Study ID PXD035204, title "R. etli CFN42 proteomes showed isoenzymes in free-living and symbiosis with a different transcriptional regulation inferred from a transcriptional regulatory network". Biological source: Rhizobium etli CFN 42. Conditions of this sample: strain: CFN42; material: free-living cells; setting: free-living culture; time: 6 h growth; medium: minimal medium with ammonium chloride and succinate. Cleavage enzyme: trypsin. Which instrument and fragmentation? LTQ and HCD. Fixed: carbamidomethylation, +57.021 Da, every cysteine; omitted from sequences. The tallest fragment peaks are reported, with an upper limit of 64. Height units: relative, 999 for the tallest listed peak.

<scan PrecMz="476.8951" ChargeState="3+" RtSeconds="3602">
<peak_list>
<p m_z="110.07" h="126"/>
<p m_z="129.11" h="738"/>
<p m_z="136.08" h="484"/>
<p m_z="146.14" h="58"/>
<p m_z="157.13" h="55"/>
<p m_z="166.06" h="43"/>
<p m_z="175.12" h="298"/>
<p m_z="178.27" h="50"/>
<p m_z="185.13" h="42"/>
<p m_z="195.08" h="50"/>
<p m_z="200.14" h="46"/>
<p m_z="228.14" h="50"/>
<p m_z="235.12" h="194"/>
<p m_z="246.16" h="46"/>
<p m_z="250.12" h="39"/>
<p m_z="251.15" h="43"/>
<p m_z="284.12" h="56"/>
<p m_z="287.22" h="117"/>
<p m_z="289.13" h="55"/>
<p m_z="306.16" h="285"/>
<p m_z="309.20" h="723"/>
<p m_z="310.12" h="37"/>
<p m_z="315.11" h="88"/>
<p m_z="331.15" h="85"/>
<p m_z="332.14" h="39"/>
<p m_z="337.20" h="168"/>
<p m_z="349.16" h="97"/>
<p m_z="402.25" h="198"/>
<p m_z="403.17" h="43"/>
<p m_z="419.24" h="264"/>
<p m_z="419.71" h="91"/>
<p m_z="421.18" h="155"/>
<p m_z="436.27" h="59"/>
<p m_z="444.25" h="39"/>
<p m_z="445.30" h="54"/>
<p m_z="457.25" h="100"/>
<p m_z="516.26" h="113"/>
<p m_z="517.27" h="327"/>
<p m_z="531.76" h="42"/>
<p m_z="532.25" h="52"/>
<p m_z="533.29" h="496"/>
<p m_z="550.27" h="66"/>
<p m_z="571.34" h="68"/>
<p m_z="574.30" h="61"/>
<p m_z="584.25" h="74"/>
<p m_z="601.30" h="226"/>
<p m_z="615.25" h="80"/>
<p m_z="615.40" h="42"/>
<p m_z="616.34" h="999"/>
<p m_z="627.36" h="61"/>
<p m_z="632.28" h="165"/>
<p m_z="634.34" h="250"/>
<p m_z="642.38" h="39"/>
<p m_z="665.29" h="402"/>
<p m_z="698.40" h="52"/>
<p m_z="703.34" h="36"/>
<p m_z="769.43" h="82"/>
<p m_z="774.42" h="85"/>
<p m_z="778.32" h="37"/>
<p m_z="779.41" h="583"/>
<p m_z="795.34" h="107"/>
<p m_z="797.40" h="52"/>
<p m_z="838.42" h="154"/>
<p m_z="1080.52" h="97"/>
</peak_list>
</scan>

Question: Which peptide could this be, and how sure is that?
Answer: NPHPGEYTNIMR
Confidence: very strong

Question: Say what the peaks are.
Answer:
175.12,y1
306.16,y2
419.24,y3
533.29,y4
634.34,y5
797.40,y6
1080.52,y9
349.16,b3
632.28,b6
795.34,b7
289.13,y2-NH3
516.26,y4-NH3
531.76,y9-H2O^2
532.25,y9-NH3^2
195.08,b2-NH3
331.15,b3-H2O
332.14,b3-NH3
615.25,b6-NH3
778.32,b7-NH3
284.12,internal-PGE
421.18,internal-HPGE
110.07,Imm-H
136.08,Imm-Y

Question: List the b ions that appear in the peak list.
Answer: b3, b6 and b7.

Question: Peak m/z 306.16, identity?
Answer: m/z 306.16 is assigned as y2, that is, the last 2 residues (MR), charge 1+.